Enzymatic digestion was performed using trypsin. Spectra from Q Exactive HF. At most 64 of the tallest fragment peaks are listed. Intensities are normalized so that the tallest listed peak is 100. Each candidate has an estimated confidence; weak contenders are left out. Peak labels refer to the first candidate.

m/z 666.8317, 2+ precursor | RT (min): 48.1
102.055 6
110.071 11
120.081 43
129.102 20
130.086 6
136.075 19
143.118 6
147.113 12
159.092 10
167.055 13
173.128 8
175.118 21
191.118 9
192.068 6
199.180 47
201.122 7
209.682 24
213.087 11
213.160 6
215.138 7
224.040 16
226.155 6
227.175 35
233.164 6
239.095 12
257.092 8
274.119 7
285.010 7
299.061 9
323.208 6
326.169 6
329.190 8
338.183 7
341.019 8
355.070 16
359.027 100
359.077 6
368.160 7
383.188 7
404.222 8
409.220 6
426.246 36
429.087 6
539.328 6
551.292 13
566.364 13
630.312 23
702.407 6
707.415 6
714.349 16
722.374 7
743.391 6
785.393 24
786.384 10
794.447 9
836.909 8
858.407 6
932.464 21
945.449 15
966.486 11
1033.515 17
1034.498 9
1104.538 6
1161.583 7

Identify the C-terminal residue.
Arginine, written R.

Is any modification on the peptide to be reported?
No modifications to list.

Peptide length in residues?
A total of 11 residues.

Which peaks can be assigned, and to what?
175.118: y1 +R
404.222: y3 +TQ
551.292: y4 +F
714.349: y5 +Y
785.393: y6 +A
932.464: y7 +F
1033.515: y8 +T
383.188: b4-H2O
120.081: imm F
136.075: imm Y

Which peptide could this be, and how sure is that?
ADITFAYFTQR, near certain, 99%

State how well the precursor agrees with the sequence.
Calculated m/z 666.8328 implies an error of -1.6 ppm.

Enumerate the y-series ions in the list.
y1, y3, y4, y5, y6, y7 and y8.